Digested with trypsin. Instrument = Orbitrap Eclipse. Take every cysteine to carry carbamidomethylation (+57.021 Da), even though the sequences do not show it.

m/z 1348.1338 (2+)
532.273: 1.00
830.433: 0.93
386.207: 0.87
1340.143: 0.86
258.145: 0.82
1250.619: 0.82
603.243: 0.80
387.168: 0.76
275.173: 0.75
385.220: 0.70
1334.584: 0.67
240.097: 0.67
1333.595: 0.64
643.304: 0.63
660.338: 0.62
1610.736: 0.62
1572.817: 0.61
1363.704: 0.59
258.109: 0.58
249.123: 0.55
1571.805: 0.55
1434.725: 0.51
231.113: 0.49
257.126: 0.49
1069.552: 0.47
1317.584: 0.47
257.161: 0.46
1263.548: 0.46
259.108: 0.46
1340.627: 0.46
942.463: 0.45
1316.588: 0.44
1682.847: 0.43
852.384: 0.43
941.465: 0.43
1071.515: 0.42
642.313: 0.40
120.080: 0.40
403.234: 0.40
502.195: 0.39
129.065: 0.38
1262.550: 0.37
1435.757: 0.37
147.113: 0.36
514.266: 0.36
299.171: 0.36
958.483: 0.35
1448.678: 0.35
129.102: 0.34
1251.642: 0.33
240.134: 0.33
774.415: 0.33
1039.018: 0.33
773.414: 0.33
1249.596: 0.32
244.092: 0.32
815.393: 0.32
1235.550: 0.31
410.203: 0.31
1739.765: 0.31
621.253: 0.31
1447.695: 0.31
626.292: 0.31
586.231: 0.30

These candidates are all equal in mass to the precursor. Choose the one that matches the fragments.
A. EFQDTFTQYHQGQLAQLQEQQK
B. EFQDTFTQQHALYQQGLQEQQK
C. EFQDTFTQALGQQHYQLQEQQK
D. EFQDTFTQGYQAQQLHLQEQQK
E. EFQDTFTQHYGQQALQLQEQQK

EFQDTFTQQHALYQQGLQEQQK, labeled B. Matched b and y ions: 7 for A, 12 for B, 7 for C, 7 for D and 7 for E.

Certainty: very likely
Ion assignments:
immonium F: 120.080
y1-H2O: 129.102
y1: 147.113
QE-H2O internal: 240.097
QD internal: 244.092
a2: 249.123
QQ internal: 257.126
y2-H2O: 257.161
QE internal: 258.109
y2-NH3: 258.145
b2-H2O: 259.108
y2: 275.173
QGL internal: 299.171
y3-H2O: 385.220
y3-NH3: 386.207
b3-H2O: 387.168
y3: 403.234
b4-H2O: 502.195
y4-H2O: 514.266
y4: 532.273
b5-H2O: 603.243
b5: 621.253
y5-H2O: 642.313
y5-NH3: 643.304
y5: 660.338
y6: 773.414
y6 isotope: 774.415
y7: 830.433
y8-NH3: 941.465
y8-NH3 isotope: 942.463
y8: 958.483
y10: 1249.596
b10: 1262.550
b10 isotope: 1263.548
b11: 1333.595